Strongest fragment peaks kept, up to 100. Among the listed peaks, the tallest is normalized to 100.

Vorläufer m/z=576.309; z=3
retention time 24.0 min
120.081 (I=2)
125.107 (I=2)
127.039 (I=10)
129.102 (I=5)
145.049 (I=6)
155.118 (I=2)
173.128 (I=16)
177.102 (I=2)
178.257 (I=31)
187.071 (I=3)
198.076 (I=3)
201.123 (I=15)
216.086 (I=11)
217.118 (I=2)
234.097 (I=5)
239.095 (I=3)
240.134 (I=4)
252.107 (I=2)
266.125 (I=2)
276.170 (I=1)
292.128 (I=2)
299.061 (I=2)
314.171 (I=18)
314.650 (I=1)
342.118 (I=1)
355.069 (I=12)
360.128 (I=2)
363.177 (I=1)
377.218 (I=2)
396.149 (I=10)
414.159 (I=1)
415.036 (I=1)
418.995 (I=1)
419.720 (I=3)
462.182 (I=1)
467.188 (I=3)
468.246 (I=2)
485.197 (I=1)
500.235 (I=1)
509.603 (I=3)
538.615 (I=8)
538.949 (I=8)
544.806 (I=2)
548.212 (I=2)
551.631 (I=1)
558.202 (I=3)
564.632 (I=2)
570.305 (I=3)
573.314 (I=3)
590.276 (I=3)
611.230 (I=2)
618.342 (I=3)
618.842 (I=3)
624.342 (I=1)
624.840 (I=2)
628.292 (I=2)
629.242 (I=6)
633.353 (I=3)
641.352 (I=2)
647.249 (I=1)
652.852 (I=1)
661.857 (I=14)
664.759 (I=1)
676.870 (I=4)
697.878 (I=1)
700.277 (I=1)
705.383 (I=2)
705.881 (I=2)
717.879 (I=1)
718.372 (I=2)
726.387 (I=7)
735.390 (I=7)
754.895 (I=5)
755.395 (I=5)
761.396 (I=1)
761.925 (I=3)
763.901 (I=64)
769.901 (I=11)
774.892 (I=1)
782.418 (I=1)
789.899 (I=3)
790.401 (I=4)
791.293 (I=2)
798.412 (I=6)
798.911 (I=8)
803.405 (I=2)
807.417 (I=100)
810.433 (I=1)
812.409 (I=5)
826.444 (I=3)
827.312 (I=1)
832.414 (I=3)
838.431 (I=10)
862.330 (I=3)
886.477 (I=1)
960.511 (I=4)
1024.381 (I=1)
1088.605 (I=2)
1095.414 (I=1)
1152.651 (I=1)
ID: LSGFSFKKNKKEAGEG (0.99)
Modified residues: none; Calculated mass: 1725.9050 Da; Intensity explained: 56%; Cleavages seen: 13 of 15; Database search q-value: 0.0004; Source protein: Myristoylated alanine-rich C-kinase substrate (MARCKS, P29966); Position in protein: 166-181; Precursor neutral mass: 1725.905 Da; Stretches of unproven order: E12-G14
Annotated peaks:
120.081	Imm-F
173.128	a2
187.071	y2-H2O
201.123	b2
240.134	b3-H2O
276.170	internal-FK
292.128	internal-SGF
462.182	y5
509.603	y14 3+
538.615	y15 3+
538.949	y15 3+ iso1
544.806	y10 2+
570.305	precursor-H2O 3+
590.276	y6
618.342	y11 2+
618.842	y11 2+ iso1
652.852	y12-H2O 2+
661.857	y12 2+
718.372	y7
726.387	y13-H2O 2+
735.390	y13 2+
754.895	y14-H2O 2+
755.395	y14-NH3 2+
761.925	b14 2+
763.901	y14 2+
798.412	y15-H2O 2+
798.911	y15-NH3 2+
807.417	y15 2+
826.444	b15 2+
832.414	y8
960.511	y9
1088.605	y10

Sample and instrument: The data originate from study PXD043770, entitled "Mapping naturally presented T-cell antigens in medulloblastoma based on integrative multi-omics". The sample was taken from Homo sapiens. The samples were not digested with a protease. Run on Orbitrap Fusion Lumos, fragmented with HCD.